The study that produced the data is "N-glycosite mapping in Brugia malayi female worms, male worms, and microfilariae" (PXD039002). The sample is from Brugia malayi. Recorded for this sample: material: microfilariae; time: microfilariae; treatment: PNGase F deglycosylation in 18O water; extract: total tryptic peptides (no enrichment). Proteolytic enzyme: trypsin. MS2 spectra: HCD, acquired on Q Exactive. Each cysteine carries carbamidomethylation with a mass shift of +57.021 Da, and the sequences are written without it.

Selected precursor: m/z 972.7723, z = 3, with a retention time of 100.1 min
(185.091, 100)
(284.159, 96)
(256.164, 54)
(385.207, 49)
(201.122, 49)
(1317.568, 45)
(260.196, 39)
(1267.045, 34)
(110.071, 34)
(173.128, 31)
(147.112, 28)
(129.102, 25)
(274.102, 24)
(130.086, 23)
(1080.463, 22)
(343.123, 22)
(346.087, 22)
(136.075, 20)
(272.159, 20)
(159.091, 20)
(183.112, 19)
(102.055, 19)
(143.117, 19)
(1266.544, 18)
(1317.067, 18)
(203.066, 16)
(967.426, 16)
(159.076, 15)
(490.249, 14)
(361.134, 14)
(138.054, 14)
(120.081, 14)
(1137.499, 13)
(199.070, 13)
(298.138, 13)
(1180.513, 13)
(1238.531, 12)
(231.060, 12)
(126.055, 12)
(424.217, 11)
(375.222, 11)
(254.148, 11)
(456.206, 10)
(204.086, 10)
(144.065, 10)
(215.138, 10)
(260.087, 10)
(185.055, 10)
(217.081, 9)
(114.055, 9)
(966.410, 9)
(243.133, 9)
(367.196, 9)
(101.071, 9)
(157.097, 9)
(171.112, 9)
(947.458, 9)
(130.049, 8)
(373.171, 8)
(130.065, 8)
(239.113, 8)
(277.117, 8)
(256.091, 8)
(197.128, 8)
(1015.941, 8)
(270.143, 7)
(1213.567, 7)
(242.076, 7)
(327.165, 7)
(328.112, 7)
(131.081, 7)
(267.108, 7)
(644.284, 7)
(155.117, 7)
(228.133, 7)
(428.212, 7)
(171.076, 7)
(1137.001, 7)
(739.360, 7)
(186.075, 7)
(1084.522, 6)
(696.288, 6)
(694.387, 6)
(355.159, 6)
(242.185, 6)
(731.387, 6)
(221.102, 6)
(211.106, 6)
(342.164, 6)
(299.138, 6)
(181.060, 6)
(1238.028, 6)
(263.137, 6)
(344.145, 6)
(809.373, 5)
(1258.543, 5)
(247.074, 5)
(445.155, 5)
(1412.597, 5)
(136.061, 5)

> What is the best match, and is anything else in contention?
{"[+42.0106]-AAVTGDSIEVDDDMELEHTDQIDDLK": 0.99}

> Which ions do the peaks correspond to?
y1 147.112
y2 260.196
y3 375.222
y4 490.249
y6 731.387
y8 947.458
y9 1084.522
y10 1213.567
y16^2 966.410
y17^2 1015.941
y18^2 1080.463
y19^2 1137.001
y20^2 1180.513
y21^2 1238.028
y22^2 1266.544
y23^2 1317.067
b1 114.055
b2 185.091
b3 284.159
b4 385.207
b7 644.284
y1-H2O 129.102
y1-NH3 130.086
y2-H2O 242.185
b4-H2O 367.196
b5-H2O 424.217
b8-H2O 739.360
a2 157.097
a3 256.164
internal-TG-CO 131.081
internal-AV-CO 143.117
internal-TG 159.076
internal-AV 171.112
internal-VT-CO 173.128
internal-VT-H2O 183.112
internal-DS-H2O 185.055
internal-TD-H2O 199.070
internal-VT 201.122
internal-DS 203.066
internal-IE-CO 215.138
internal-TD 217.081
internal-HT-H2O 221.102
internal-DD 231.060
internal-HT 239.113
internal-GDS-H2O 242.076
internal-IE 243.133
internal-DM 247.074
internal-AVT-H2O 254.148
internal-TGD-H2O 256.091
internal-GDS 260.087
internal-EH 267.108
internal-AVT 272.159
internal-TGD 274.102
internal-EVD 344.145
internal-DDD 346.087
internal-TGDS 361.134
internal-VTGD 373.171
internal-VDDD 445.155
imm Q 101.071
imm E 102.055
imm H 110.071
y19^2+i 1137.499
y21^2+i 1238.531
y22^2+i 1267.045
y23^2+i 1317.568

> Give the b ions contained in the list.
b1, b2, b3, b4 and b7.

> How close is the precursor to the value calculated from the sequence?
The calculated m/z is 972.7695, so the error is +2.9 ppm.